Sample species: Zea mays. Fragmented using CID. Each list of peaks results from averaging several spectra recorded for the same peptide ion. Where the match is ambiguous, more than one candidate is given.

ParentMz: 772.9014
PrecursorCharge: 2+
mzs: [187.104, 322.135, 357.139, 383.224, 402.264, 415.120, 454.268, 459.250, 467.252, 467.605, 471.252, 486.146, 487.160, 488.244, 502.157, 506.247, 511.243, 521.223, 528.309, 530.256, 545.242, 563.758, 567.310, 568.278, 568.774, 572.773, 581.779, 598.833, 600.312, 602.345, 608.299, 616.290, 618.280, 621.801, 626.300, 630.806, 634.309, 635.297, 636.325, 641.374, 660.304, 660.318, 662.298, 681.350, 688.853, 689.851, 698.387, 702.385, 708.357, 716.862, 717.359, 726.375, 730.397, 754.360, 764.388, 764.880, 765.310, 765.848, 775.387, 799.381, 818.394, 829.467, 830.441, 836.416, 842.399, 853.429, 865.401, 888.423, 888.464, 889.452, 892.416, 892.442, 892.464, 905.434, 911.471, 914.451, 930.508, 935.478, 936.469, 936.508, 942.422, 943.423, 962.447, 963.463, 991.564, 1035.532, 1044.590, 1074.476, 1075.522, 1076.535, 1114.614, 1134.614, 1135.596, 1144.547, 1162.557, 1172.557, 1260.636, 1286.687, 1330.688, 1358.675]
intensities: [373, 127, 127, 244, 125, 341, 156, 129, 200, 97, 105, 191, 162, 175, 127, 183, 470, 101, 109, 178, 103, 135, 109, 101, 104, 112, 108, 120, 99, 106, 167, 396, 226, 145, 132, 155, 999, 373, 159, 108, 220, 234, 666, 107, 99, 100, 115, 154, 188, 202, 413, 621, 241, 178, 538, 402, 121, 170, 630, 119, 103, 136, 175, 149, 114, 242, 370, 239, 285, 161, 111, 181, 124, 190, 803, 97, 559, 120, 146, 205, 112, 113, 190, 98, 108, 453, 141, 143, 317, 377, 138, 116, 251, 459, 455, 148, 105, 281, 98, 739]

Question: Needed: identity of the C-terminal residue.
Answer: A, that is, alanine.

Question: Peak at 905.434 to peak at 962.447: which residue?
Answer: Here the gap is 57.013, a match for glycine (G) with its residue mass of 57.021.

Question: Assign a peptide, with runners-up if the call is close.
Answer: YAASLQPSSGLSPVPA - 0.99

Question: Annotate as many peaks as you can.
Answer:
m/z 187.104: y2
m/z 383.224: y4
m/z 488.244: b5-H2O
m/z 506.247: b5
m/z 634.309: b6
m/z 764.388: precursor-NH3^2+
m/z 764.880: precursor-NH3^2+ 13C
m/z 818.394: b8
m/z 905.434: b9
m/z 911.471: y10
m/z 962.447: b10
m/z 963.463: b10 13C
m/z 1075.522: b11
m/z 1076.535: b11 13C
m/z 1134.614: y12-H2O
m/z 1135.596: y12-NH3
m/z 1144.547: b12-H2O
m/z 1162.557: b12
m/z 1330.688: a14
m/z 1358.675: b14

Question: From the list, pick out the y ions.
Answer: y2, y4 and y10.

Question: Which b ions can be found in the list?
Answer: b5, b6, b8, b9, b10, b11, b12 and b14.